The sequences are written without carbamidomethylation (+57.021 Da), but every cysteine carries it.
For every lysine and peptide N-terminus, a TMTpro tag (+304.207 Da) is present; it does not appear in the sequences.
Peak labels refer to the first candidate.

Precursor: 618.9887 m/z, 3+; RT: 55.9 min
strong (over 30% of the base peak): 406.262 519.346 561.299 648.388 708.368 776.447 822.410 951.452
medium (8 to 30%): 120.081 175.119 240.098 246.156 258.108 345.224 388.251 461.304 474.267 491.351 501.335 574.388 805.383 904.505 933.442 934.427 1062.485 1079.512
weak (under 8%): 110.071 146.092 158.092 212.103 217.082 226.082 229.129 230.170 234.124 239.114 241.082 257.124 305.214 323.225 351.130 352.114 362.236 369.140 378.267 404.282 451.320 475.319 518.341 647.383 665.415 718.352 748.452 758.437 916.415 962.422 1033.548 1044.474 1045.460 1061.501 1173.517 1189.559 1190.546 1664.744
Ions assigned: y1 +R (175.119); y2 +A (246.156); y3 +V (345.224); y4 +E (474.267); y5 +S (561.299); y6 +F (708.368); y7 +N (822.410); y8 +E (951.452); y9 +Q (1079.512); b1 +T (406.262); b2 +L (519.346); b3 +E (648.388); b4 +Q (776.447); b5 +Q (904.505); b6 +E (1033.548); y1-NH3 (158.092); y2-NH3 (229.129); y7-NH3 (805.383); y8-H2O (933.442); y8-NH3 (934.427); y9-H2O (1061.501); y9-NH3 (1062.485); y10-H2O (1189.559); y10-NH3 (1190.546); b2-H2O (501.335); b4-H2O (758.437); a1 (378.267); a2 (491.351); a4 (748.452); int(SE) (217.082); int(EQ-H2O) (240.098); int(QQ) (257.124); int(EQ) (258.108); immonium F (120.081); cleaved tag (305.214)
First choice: TLEQQENFSEVAR, secure, 99%
Modified residues: only the fixed ones
Chemical formula: C73[13C]7H128N20[15N]2O28
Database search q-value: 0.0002
Neutral mass: 1853.944 Da

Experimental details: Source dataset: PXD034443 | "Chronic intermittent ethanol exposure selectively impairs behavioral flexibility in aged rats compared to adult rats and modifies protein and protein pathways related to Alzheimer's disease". Taxonomy: Rattus norvegicus. Experimental condition: material: hippocampus; time: young adult (8 weeks old at start); tmt mix: ethanol gavage and water gavage rats; fraction: 12. Digestion was done with trypsin. Source instrument: Q Exactive HF.